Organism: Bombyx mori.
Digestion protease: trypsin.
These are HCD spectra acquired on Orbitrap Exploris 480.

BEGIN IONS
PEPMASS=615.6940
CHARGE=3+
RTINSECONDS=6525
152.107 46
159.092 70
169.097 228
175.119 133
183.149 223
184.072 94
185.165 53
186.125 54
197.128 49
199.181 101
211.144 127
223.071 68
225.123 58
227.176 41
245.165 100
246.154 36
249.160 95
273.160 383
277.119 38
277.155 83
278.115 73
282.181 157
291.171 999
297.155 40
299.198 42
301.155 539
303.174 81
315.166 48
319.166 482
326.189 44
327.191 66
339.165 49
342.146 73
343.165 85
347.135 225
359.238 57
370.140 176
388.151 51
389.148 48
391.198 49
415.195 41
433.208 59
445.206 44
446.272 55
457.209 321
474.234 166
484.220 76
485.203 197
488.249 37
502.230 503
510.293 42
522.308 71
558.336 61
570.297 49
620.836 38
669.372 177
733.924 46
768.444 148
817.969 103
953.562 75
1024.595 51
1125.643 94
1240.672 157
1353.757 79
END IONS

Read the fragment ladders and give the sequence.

At charge 3+, a precursor m/z of 615.6940 gives a neutral mass of 1844.060 Da.

The y series goes from the C-terminus, and its starting value is water plus a proton (19.018):
y1 175.119: +156.101 = R
y2 246.154: +71.035 = A
y3 359.238: +113.084 = L/I
y4 522.308: +163.070 = Y
y5 669.372: +147.064 = F
y6 768.444: +99.072 = V
y7 953.562: +185.118 = K(+57.02)
y8 1024.595: +71.033 = A
y9 1125.643: +101.048 = T
y10 1240.672: +115.029 = D
y11 1353.757: +113.085 = L/I
Beyond the last y ion, up to the whole peptide (MH+): 491.31 = a gap that this step does not resolve

From these steps alone: <491.31>LDTAK(cam)VFYLAR. L is written for L/I.

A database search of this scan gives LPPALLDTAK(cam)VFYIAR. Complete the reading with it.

491.31: LPPAL, 491.311 by calculation
Whole peptide: calculated 1844.056 Da, measured 1844.060.

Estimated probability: 90%
Labelled peaks: y1 at 175.119, y2 at 246.154, y3 at 359.238, y4 at 522.308, y5 at 669.372, y6 at 768.444, y7 at 953.562, y8 at 1024.595, y9 at 1125.643, y10 at 1240.672, y10(2+) at 620.836, y11 at 1353.757, y12(2+) at 733.924, y14(2+) at 817.969, b2 at 211.144, a2 at 183.149